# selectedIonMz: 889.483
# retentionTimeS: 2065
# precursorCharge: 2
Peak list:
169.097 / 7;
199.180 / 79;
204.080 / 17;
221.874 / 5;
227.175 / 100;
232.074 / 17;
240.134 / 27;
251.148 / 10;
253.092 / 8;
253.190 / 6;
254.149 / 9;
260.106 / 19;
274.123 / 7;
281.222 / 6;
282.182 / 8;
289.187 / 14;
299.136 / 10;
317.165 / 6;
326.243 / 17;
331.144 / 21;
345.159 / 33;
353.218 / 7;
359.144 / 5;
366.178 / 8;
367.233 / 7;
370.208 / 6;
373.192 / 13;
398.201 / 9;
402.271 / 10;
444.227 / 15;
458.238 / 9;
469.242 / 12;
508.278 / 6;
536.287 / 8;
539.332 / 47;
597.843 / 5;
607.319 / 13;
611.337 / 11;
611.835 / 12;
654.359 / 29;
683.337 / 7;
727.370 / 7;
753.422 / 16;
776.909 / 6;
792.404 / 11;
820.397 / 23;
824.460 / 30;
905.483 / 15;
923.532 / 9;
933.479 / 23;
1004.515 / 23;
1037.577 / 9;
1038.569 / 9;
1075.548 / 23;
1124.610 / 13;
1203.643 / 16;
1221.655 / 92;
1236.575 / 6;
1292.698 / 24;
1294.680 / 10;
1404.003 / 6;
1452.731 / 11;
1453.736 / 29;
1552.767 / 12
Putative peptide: ILVC[+57.0215]APSNVAVDHLAAK
Probability: 0.99
Chemical formula: C78H132N22O23S
Calculated monoisotopic mass: 1776.9556 Da
Explained intensity: 65%
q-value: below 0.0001
From protein: ATP-dependent helicase NAM7 (NAM7, P30771)
Protein positions: 455-471
Observed mass: 1776.951 Da
Order not shown by the fragments: A15-K17
Annotated peaks: 169.097 (int(AP)) | 199.180 (a2) | 204.080 (int(C[+57.0215]A-CO)) | 227.175 (b2) | 232.074 (int(C[+57.0215]A)) | 251.148 (int(HL)) | 253.092 (int(DH)) | 260.106 (int(VC[+57.0215])) | 289.187 (y3) | 299.136 (int(PSN)) | 326.243 (b3) | 331.144 (int(VC[+57.0215]A)) | 366.178 (int(DHL)) | 373.192 (int(LVC[+57.0215])) | 398.201 (int(PSNV)) | 402.271 (y4) | 444.227 (int(LVC[+57.0215]A)) | 469.242 (int(PSNVA)) | 539.332 (y5) | 611.337 (y12 2+) | 611.835 (y12 2+ M+1) | 654.359 (b6) | 753.422 (y7) | 824.460 (y8) | 923.532 (y9) | 1037.577 (y10) | 1124.610 (b11) | 1203.643 (y12-H2O) | 1221.655 (y12) | 1292.698 (y13) | 1452.731 (y14)

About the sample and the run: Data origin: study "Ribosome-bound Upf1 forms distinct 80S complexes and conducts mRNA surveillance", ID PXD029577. In terms of species, the sample is from Saccharomyces cerevisiae. The sample: method: Orbitrap Fusion Lumos, C-terminal FLAG tag dataset. Proteins were proteolysed with trypsin.